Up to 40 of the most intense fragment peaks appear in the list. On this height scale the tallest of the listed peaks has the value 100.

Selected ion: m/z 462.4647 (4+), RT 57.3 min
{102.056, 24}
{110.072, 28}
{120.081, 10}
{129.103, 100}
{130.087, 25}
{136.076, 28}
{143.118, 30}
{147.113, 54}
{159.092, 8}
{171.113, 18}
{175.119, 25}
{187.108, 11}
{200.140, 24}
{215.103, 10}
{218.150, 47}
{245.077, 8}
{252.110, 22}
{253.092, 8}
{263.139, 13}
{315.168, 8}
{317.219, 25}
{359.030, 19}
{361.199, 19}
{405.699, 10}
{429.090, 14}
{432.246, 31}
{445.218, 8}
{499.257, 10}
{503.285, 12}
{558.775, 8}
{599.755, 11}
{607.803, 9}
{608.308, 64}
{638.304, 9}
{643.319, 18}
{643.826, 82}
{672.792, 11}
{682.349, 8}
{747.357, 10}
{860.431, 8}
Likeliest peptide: AKDEQYDHLDEADVAK (99%)
Molecular formula: C78H119N21O31; Calculated monoisotopic mass: 1845.8381 Da; Backbone bonds with an ion: 11 of 15; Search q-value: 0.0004
Ion assignments:
- 102.06: E immonium
- 110.07: H immonium
- 129.10: y(1)-H2O
- 130.09: y(1)-NH3
- 136.08: Y immonium
- 147.11: y(1)
- 200.14: b(2)
- 218.15: y(2)
- 315.17: b(3)
- 317.22: y(3)
- 432.25: y(4)
- 499.26: y(9)^2+
- 503.29: y(5)
- 599.76: b(10)-NH3^2+
- 638.30: y(11)^2+
- 672.79: b(11)^2+
- 747.36: y(7)
- 860.43: y(8)

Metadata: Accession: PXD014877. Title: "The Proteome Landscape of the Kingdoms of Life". Recorded for this sample: organism: Gallus gallus; fraction: high-pH fraction 7. Protein cleavage by trypsin. MS instrument: Q Exactive | fragmentation: HCD.